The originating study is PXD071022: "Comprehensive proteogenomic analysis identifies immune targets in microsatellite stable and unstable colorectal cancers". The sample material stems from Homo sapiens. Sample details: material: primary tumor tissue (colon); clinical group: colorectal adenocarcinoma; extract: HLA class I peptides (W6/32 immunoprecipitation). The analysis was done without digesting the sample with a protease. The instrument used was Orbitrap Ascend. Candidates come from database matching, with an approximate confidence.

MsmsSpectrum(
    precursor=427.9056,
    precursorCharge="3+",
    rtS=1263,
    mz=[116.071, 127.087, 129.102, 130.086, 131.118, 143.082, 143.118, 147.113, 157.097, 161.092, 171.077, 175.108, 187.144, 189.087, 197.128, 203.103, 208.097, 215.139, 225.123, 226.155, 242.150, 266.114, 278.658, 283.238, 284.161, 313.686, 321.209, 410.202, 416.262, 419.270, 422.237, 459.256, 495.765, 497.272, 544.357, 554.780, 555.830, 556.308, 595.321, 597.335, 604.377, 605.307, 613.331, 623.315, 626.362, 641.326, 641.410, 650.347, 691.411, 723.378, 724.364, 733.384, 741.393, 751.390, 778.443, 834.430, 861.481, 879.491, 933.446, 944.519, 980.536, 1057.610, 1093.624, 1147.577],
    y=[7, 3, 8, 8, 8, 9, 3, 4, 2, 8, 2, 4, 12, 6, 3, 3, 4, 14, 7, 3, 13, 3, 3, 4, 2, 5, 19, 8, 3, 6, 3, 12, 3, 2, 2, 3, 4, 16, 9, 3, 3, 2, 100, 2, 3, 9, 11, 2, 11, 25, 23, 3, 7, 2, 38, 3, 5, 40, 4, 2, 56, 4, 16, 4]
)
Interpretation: STITTSSTRVTK
Conf.: 0.99
Chemical formula: C52H96N16O21
Precursor error: +1.1 ppm
Explained intensity: 35%
Backbone bonds with an ion: 7 of 11
Source protein: Desmoglein-2 (DSG2, Q14126)
Taxon: Homo sapiens
Precursor neutral mass: 1280.695 Da
Labelled peaks:
116.07,y2-17^2
129.10,y1-18
130.09,y1-17
147.11,y1
161.09,a2
171.08,b2-18
189.09,b2
284.16,b3-18
604.38,y5
691.41,y6
778.44,y7
861.48,y8-18
879.49,y8
980.54,y9
1093.62,y10